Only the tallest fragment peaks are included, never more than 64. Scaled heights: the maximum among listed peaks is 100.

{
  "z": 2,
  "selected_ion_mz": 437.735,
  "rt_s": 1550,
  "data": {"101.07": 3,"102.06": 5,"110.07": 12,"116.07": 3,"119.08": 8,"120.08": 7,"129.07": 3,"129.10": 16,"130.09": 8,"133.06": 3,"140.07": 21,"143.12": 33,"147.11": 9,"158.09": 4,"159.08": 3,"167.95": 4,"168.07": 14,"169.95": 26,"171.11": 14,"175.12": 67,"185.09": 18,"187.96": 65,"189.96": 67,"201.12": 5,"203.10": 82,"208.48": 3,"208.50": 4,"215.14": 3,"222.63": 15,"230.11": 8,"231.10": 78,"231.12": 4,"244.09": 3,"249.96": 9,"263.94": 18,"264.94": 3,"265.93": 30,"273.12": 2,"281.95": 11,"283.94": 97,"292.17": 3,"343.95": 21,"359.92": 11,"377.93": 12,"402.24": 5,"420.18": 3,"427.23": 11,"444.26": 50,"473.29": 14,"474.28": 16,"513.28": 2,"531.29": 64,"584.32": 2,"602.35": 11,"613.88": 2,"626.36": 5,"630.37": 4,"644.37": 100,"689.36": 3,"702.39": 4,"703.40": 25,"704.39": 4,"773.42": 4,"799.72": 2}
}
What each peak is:
| m/z | ion |
|---|---|
| 175.12 | y1 |
| 444.26 | y4 |
| 222.63 | y4++ |
| 531.29 | y5 |
| 644.37 | y6 |
| 773.42 | y7 |
| 231.10 | b2 |
| 158.09 | y1-NH3 |
| 427.23 | y4-NH3 |
| 513.28 | y5-H2O |
| 626.36 | y6-H2O |
| 203.10 | a2 |
| 185.09 | int(SP) |
| 201.12 | int(LS) |
| 102.06 | immonium E |
Sequences that fit:
  TELSPTAR	99%
Modifications: none
Share of listed intensity explained: 44%
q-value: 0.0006
Source protein: Sodium-dependent phosphate transport protein 4 (SLC17A3, O00476)
Protein's organism: Homo sapiens
Order taken from the database: P5-A7

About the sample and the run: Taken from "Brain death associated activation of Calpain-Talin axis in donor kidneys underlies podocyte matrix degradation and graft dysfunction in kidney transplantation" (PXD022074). Derived from Homo sapiens. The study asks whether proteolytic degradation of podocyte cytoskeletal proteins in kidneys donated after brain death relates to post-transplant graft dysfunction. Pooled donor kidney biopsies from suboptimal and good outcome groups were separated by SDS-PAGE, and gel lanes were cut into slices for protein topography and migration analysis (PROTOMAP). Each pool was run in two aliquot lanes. Sample conditions: run type: fraction series; material: kidney cortex biopsy, pooled; fraction: gel slice 05. Peptides were generated by digestion with trypsin. Analysis was carried out on Q Exactive HF.